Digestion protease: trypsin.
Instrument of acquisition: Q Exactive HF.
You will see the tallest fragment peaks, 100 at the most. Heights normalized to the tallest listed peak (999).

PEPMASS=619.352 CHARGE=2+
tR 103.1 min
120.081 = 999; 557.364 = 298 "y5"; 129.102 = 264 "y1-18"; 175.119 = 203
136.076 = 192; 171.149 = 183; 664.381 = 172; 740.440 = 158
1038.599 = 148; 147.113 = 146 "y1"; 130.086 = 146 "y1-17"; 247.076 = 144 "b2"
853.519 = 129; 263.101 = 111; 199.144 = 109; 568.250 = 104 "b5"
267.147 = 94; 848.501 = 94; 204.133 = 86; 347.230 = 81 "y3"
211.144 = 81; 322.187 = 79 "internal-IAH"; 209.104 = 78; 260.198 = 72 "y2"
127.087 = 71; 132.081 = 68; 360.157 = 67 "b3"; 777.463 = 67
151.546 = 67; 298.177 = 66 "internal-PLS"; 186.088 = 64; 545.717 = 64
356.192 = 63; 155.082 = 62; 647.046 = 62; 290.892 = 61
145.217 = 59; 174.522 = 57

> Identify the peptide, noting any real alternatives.
MDIAHIPLSLK
Est. probability: 0.99

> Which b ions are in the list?
b2, b3 and b5.

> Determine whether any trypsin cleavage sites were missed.
No site was missed.

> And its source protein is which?
Oxidoreductase, Fe-S subunit (PMI0067, B4EU04, Proteus mirabilis), residues 69 to 79.

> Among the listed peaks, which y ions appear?
y1, y2, y3 and y5.